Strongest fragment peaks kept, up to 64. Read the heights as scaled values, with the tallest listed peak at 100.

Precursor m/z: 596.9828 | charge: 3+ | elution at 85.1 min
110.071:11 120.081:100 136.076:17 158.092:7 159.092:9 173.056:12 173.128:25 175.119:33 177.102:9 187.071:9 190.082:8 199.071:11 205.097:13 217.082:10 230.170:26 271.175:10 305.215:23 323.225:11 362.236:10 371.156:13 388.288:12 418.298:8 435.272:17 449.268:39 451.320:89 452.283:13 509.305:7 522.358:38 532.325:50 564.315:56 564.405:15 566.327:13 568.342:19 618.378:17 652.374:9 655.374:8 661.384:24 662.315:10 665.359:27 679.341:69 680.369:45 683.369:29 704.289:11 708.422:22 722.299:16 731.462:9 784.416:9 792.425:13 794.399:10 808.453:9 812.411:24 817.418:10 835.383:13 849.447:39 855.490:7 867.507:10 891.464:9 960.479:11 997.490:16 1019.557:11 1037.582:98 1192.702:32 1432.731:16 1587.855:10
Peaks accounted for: y1 +K[TMTpro] (451.320), y2 +A (522.358), y4 +GE (708.422), y5 +F (855.490), b7 (722.299), b8 +I (835.383), b7-H2O (704.289), internal PASD (371.156), imm(F) (120.081), imm(Y) (136.076), intact tag (305.215)
Peptide: SPASDTYIVFGEAK[TMTpro] (high)
Modified residues: a TMTpro tag on K14 | Mass error: -0.0 ppm | Intensity explained: 25% | Measured neutral mass: 1787.927 Da
Likely also present: [TMTpro]-GSFSEQGINEFLR/3 at m/z 596.65, with y1 (175.119), y3 (435.272), b2 (449.268), y4 (564.315), b4 (683.369), b5 (812.411), b7 (997.490)

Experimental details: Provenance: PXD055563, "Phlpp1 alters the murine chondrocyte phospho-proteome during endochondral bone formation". The sample under study is from Mus musculus. Experimental condition: material: chondrocytes; extract: total protein (unenriched); fraction: 08. Digestion of the proteins employed trypsin. Spectra were acquired on Orbitrap Fusion Lumos.